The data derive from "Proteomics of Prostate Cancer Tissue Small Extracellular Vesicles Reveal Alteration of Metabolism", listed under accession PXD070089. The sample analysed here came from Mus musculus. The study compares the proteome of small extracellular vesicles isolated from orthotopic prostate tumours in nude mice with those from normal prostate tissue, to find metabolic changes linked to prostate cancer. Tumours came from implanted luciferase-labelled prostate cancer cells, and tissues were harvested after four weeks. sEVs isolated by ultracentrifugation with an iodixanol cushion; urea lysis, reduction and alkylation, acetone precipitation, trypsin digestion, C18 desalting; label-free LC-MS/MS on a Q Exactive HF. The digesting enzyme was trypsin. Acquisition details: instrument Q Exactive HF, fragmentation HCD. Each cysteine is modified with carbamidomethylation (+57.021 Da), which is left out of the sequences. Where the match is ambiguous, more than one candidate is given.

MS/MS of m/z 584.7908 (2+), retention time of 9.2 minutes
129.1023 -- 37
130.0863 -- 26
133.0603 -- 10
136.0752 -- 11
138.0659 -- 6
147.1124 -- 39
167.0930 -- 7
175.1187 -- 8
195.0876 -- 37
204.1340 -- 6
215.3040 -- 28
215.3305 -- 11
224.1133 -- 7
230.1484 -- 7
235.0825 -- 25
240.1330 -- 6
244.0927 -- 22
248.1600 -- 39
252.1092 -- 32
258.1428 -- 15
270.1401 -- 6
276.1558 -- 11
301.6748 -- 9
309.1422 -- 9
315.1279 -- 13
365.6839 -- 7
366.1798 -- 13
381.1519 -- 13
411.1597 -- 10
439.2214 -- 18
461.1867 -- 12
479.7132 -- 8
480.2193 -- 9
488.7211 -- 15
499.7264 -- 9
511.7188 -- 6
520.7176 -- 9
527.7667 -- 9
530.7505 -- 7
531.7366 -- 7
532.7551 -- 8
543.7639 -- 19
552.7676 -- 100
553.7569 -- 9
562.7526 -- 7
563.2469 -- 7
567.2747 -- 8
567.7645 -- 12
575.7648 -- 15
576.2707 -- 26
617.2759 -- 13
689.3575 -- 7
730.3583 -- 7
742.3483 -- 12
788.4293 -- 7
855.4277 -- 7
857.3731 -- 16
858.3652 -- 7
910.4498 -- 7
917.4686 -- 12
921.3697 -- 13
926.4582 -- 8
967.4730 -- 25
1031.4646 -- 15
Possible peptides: {"NHEVHIYEK": 0.99}
PTMs: none; Formula: C52H77N15O16; Calculated monoisotopic mass: 1167.5673 Da; Precursor mass error: -0.2 ppm; Matched intensity: 36%; Bonds covered: 8 of 8; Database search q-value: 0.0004; Precursor neutral mass: 1167.567 Da; Cleavage: one end was not made by the enzyme
Ion assignments: y1-H2O (129.1023) | y1-NH3 (130.0863) | Y immonium (136.0752) | y1 (147.1124) | a2 (224.1133) | b2-NH3 (235.0825) | b2 (252.1092) | y2-H2O (258.1428) | y2 (276.1558) | b5^2 (309.1422) | b6^2 (365.6839) | b3 (381.1519) | y3 (439.2214) | b4 (480.2193) | y8^2 (527.7667) | parent-NH3^2 (576.2707) | b5 (617.2759) | y5 (689.3575) | b6 (730.3583) | y6 (788.4293) | y7 (917.4686)